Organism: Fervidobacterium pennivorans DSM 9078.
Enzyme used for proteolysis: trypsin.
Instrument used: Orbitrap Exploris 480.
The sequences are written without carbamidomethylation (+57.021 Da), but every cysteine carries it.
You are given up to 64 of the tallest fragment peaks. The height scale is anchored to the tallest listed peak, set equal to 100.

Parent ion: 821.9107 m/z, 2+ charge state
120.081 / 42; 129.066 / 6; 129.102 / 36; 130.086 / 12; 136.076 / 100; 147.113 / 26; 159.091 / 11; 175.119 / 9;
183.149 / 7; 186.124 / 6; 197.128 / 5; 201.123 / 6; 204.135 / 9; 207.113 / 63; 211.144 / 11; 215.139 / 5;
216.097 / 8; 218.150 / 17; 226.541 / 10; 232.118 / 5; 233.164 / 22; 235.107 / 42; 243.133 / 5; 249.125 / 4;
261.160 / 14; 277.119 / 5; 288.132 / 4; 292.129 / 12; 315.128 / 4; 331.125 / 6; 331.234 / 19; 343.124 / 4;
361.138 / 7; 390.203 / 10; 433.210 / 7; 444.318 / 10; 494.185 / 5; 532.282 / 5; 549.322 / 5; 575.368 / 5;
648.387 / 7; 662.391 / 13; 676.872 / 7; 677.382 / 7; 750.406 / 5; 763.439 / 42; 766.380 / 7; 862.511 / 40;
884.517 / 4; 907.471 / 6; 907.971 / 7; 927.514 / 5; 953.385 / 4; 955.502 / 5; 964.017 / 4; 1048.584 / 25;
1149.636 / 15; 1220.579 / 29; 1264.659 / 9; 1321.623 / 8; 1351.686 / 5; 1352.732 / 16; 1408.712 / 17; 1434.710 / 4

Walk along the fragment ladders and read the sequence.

The neutral mass calculated from the precursor m/z 821.9107 and charge 2+ is 1641.807 Da.

We read the y series from the C-terminus, starting from water plus a proton (19.018):
y1 147.113: +128.095 = K
y2 218.150: +71.037 = A
y3 331.234: +113.084 = L/I
y4 444.318: +113.084 = L/I
y6 662.391: +218.073 = a mass that would fit A + M(+15.99), or M + S
y7 763.439: +101.048 = T
y8 862.511: +99.072 = V
y9 1048.584: +186.073 = W
y10 1149.636: +101.052 = T
y11 1264.659: +115.023 = D
y12 1351.686: +87.027 = S
y13 1408.712: +57.026 = G
Spacing between the final y ion and MH+: 234.10 = a mass that would fit A + Y, or F + S, or H + P

Starting from a proton (1.007), the b series reads from the N-terminus:
b2 235.107: +234.100 = a mass that would fit A + Y, or F + S, or H + P
b3 292.129: +57.022 = G
b5 494.185: +202.056 = a mass that would fit D + S

Result: (234.100 Da)GSDTWVT(218.073 Da)LLAK, incomplete where a mass is shown. Any L could be I.

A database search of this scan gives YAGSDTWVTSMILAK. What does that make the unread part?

The gap of 234.100 is YA, calculated 234.100.
The gap of 218.073 is SM, calculated 218.073.
The whole peptide comes to 1641.807 Da, against 1641.807 measured.

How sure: high, 99%
Ions assigned: Y immonium = 136.076, a2 = 207.113, y7 = 763.439, b2 = 235.107, y8 = 862.511, y1-H2O = 129.102, y1 = 147.113, y9 = 1048.584, y3 = 331.234, y2 = 218.150, y13 = 1408.712, y10 = 1149.636, y6 = 662.391, y1-NH3 = 130.086, b3 = 292.129, W immonium = 159.091, y4 = 444.318, y11 = 1264.659, internal AGS = 216.097, internal TSMI = 433.210, internal GSDT = 361.138, internal AGSD = 331.125, y2-NH3 = 201.123, internal AG = 129.066, y12 = 1351.686, b5 = 494.185, internal TW = 288.132